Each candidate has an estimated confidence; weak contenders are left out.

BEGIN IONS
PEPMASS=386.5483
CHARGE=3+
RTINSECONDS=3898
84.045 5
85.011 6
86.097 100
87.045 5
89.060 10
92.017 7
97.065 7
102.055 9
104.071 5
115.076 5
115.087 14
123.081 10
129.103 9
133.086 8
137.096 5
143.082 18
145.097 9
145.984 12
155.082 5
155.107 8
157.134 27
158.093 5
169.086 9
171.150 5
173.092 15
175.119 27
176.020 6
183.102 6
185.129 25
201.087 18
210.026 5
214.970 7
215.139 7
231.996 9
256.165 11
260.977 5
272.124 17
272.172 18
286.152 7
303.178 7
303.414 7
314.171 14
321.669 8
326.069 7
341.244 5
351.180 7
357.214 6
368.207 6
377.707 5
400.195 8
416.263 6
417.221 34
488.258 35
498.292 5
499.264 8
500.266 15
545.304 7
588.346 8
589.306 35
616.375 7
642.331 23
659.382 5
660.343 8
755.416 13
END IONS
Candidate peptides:
  LAAELATANQR | 0.99
Chemical formula: C48H84N16O17 | Calculated mass: 1156.6200 Da | Explained intensity: 66% | Protein match: Putative Outer membrane protein, OmpA/MotB family (NITINOP_3176, A0A0S4L0I5) | Residues: 127-137 | Species: Candidatus Nitrospira | Precursor neutral mass: 1156.623 Da
Matched peaks: 86.097 = imm. L/I | 488.258 = y4 | 589.306 = y5 | 417.221 = y3 | 175.119 = y1 | 157.134 = a2 | 185.129 = b2 | 642.331 = y6-H2O | 143.082 = internal-AA | 201.087 = internal-AE | 272.124 = internal-AAE | 173.092 = internal-AT | 115.087 = internal-AA-CO | 314.171 = internal-AEL | 755.416 = y7-H2O | 256.165 = b3 | 145.097 = internal-AT-CO | 102.055 = imm. E | 660.343 = y6 | 400.195 = y3-NH3 | 321.669 = y6-H2O^2+ | 286.152 = y2-NH3 | 303.178 = y2 | 357.214 = internal-LATA | 84.045 = imm. E-H2O | 155.082 = internal-AT-H2O | 498.292 = b5 | 158.093 = y1-NH3

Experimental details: Organism(s): Candidatus Nitrospira inopinata. For digestion, trypsin was used. Peptides were fragmented with HCD and the spectra were recorded on Q Exactive HF.